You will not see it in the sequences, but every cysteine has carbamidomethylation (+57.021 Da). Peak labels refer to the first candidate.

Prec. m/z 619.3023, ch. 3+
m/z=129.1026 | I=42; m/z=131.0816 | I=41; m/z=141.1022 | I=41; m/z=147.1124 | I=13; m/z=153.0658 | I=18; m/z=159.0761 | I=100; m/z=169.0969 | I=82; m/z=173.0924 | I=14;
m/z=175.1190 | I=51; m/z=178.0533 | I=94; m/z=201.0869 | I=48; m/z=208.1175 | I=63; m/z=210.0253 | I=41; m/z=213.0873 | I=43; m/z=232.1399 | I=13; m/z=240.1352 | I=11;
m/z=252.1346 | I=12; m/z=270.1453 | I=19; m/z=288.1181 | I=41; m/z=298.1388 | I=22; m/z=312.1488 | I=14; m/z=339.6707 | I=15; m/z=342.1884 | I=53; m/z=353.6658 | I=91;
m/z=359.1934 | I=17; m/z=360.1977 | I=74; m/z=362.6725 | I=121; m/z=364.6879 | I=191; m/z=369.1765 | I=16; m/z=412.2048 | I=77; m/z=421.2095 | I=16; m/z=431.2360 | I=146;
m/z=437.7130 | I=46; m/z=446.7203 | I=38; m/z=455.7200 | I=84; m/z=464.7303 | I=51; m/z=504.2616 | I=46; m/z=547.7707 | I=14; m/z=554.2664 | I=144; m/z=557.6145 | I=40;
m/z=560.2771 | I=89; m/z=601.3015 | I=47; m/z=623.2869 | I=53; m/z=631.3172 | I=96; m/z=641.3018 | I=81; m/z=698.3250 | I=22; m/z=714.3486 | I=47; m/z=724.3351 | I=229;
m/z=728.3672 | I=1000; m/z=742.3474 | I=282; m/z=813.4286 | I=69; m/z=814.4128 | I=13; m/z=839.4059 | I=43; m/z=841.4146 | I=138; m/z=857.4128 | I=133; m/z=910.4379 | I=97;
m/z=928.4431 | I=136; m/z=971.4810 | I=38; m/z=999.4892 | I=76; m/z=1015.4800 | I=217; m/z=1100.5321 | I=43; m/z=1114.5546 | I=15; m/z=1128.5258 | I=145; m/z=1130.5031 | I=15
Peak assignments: 131.0816 internal SA-CO, 141.1022 internal AP-CO, 159.0761 internal SA, 169.0969 internal AP, 173.0924 internal AE-CO, 175.1190 y1, 201.0869 internal AE, 213.0873 internal PD, 232.1399 y2, 288.1181 internal SAE, 298.1388 internal AEP, 312.1488 b7-H2O²⁺, 342.1884 b4, 359.1934 internal TVSA, 360.1977 y4, 362.6725 b8-H2O²⁺, 364.6879 y8²⁺, 369.1765 internal AEPA, 412.2048 b9-H2O²⁺, 421.2095 b9²⁺, 431.2360 y5, 455.7200 b10-H2O²⁺, 464.7303 b10²⁺, 554.2664 b6, 560.2771 y6, 623.2869 b7-H2O, 631.3172 y7, 641.3018 b7, 714.3486 a8, 724.3351 b8-H2O, 728.3672 y8, 742.3474 b8, 839.4059 y9-H2O, 841.4146 b9, 857.4128 y9, 910.4379 b10-H2O, 928.4431 b10, 999.4892 b11, 1015.4800 y11, 1100.5321 a12, 1114.5546 y12, 1128.5258 b12
Best match: RGGAPDSTVSAEPAEAGAGR - almost certain
Modified residues: none | Chemical formula: C74H122N26O30 | Monoisotopic mass: 1854.8820 Da | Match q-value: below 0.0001 | Source protein: histidine kinase (RAM_26850, A0A9R0P062) | Location: 305-324 | Observed mass: 1854.885 Da

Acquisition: The sample under study is from Amycolatopsis mediterranei S699. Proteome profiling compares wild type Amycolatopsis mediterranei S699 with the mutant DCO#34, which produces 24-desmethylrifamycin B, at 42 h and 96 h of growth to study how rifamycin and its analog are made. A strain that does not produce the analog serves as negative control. Sample conditions: material: cells. Cleavage enzyme: trypsin. The data come from Q Exactive.